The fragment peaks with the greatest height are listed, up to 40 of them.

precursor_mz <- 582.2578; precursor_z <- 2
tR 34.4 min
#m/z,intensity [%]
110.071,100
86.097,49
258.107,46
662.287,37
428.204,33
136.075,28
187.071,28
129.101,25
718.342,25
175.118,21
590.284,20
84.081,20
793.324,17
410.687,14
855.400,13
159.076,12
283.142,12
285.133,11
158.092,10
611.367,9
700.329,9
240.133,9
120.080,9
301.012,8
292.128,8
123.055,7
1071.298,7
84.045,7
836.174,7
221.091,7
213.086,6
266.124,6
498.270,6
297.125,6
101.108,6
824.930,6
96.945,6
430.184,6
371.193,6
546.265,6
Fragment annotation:
175.118  y1+
662.287  y5+
793.324  y6+
187.071  b2+
258.107  b3+
371.193  b4+
158.092  y1-NH3+
159.076  a2+
84.045  imm. E-H2O
86.097  imm. L/I
Candidates: {"DAALMPEC[Carbamidomethyl]TR": "firm"}
Chemical formula: C46H78N14O17S2 | Theoretical neutral mass: 1162.5111 Da | Error: -8.6 ppm | Intensity explained: 35% | Bonds covered: 5 of 9 | Protein: Pyridoxamine 5'-phosphate oxidase putative domain-containing protein (NITMOv2_0463, A0A0K2G7S5) | Organism: Nitrospira moscoviensis | Measured neutral mass: 1162.501 Da | Order not shown by the fragments: D1-A2, P6-T9

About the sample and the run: Source species: Nitrospira moscoviensis. Sample conditions: run type: fraction series; strain: M-1; genome: NZ_CP011801.1; material: cells; medium: NOB mineral salts medium with nitrite; setting: membrane bioreactor, steady state; extract: soluble protein fraction, high pH reversed-phase fractionated; fraction: high pH fraction 8. Proteins were cut into peptides with trypsin. MS/MS acquired on Q Exactive.